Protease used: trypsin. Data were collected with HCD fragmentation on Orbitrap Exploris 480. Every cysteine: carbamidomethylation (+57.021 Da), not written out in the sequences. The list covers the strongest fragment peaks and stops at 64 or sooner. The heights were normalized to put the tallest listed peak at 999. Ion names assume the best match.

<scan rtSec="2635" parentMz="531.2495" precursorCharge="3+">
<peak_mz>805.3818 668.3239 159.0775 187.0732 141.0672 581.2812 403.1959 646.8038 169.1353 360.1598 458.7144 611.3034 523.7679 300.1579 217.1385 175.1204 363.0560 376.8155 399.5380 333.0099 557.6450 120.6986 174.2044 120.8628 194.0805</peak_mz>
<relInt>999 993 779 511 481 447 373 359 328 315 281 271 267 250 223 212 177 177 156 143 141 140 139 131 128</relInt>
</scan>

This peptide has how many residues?
Peptide length = 14 residues.

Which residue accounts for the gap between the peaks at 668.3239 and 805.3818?
The peaks are 137.0579 apart, matching histidine (H) with residue mass 137.0589.

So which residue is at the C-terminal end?
R, that is, arginine.

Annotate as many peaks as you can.
y1 +R 175.1204; y5 611.3034; y6 +G 668.3239; y7 +H 805.3818; y7++ 403.1959; y9++ +LQ 523.7679; y10++ +D 581.2812; y11++ +M 646.8038; b2 +GE 187.0732; b3 +L 300.1579; y8-NH3++ 458.7144; a2 159.0775; int. LMD 360.1598

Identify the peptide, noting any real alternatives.
GELMDLQHGSAFMR
Confidence: 99%
Also possible: none close

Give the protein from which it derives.
L-lactate dehydrogenase (LOC113506948, A0A5H1ZR53), residues 92 to 105.

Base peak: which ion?
The signal at m/z 805.3818 is annotated y7: the last 7 residues (HGSAFMR), charge 1+.

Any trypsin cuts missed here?
None were missed.

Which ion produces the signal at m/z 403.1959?
m/z 403.1959, ion y7++, the last 7 residues (HGSAFMR), charge 2+.